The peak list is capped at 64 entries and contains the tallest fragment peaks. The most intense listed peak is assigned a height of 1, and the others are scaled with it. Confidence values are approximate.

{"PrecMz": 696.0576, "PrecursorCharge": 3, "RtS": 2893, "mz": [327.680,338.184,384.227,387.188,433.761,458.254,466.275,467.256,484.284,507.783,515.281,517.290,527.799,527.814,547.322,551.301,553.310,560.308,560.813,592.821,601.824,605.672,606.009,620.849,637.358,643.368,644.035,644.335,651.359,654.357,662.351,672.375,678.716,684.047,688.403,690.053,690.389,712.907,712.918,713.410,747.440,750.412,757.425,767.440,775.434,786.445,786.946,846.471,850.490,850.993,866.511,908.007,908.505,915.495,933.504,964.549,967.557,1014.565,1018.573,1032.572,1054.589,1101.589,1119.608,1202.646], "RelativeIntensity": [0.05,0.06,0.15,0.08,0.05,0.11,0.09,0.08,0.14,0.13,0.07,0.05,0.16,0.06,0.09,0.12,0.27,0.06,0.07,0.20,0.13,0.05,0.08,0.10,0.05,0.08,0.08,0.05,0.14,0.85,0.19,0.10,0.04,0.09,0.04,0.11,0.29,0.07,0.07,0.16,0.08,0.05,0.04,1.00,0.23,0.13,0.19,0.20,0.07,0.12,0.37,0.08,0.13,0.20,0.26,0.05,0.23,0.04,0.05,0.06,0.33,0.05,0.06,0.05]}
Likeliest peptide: ASLDKFLASVSTVLTSKYR (50%); alternatively ASLDKFIASVSTVLTSKYR (50%)
The sequence fits with Ile and with Leu.
Measured neutral mass: 2085.151 Da
Fragment ions (best match): 338.184 y2+; 466.275 y3+; 553.310 y4+; 654.357 y5+; 327.680 y5++; 767.440 y6+; 384.227 y6++; 866.511 y7+; 433.761 y7++; 967.557 y8+; 484.284 y8++; 1054.589 y9+; 527.799 y9++; 620.849 y11++; 712.907 y13++; 786.445 y14++; 850.490 y15++; 908.007 y16++; 605.672 y16+++; 964.549 y17++; 643.368 y17+++; 672.375 y18+++; 387.188 b4+; 515.281 b5+; 662.351 b6+; 775.434 b7+; 846.471 b8+; 933.504 b9+; 467.256 b9++; 1032.572 b10+; 1119.608 b11+; 560.308 b11++; 750.412 y6-NH3+; 644.335 b6-H2O+; 757.425 b7-H2O+; 915.495 b9-H2O+; 458.254 b9-H2O++; 1014.565 b10-H2O+; 507.783 b10-H2O++; 1101.589 b11-H2O+; 551.301 b11-H2O++; 1202.646 b12-H2O+; 601.824 b12-H2O++; 651.359 b13-H2O++; 747.440 a7+; 690.053 prec-H2O+++; 690.389 prec-NH3+++; 560.813 b11++ isotope; 606.009 y16+++ isotope; 786.946 y14++ isotope; 850.993 y15++ isotope; 908.505 y16++ isotope

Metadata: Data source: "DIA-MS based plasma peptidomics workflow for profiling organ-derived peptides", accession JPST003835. Species of origin: Mus musculus. Protease: none. The mass spectrometer was timsTOF HT.